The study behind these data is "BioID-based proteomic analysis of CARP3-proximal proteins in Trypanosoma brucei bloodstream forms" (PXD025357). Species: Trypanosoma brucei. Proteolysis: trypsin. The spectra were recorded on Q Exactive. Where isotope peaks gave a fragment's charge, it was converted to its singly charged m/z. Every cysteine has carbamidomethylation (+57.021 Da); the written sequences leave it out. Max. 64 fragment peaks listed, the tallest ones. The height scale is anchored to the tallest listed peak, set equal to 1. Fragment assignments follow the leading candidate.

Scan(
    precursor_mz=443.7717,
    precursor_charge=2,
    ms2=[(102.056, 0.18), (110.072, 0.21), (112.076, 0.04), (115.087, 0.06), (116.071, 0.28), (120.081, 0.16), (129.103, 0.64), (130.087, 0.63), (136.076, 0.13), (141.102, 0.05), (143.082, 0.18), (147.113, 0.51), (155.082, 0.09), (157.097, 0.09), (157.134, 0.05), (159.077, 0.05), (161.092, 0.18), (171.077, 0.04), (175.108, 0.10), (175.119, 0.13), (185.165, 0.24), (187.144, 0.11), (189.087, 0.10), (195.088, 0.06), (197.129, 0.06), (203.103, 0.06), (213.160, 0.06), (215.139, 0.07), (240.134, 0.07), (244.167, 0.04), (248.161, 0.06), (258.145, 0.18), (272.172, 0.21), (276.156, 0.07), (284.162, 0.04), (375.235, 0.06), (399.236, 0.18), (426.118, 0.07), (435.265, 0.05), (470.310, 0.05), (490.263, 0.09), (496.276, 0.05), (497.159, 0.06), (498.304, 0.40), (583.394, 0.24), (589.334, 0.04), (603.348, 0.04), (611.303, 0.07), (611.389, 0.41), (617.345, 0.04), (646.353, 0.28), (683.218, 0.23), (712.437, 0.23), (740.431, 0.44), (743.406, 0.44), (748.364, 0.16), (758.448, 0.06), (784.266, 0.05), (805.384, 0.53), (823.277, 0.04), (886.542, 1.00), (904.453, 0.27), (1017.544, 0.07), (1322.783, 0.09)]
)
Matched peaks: 102.06 (Imm-E), 129.10 (y1-H2O), 130.09 (y1-NH3), 147.11 (y1), 258.15 (y2-H2O), 276.16 (y2), 399.24 (b3), 470.31 (a4), 498.30 (b4), 583.39 (a5), 611.39 (b5), 617.35 (y5), 712.44 (a6), 740.43 (b6), 886.54 (prec)
Matches:
1) RIEVLEK	firm
Modifications: none | Elemental formula: C39H71N11O12 | Error: +0.5 ppm | Bonds covered: 5 of 6 | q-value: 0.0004 | Protein match: Kinesin-like protein (Tb10.61.1750, Q388B7) | Protein's organism: Trypanosoma brucei | Precursor neutral mass: 885.529 Da | Stretches of unproven order: R1-I2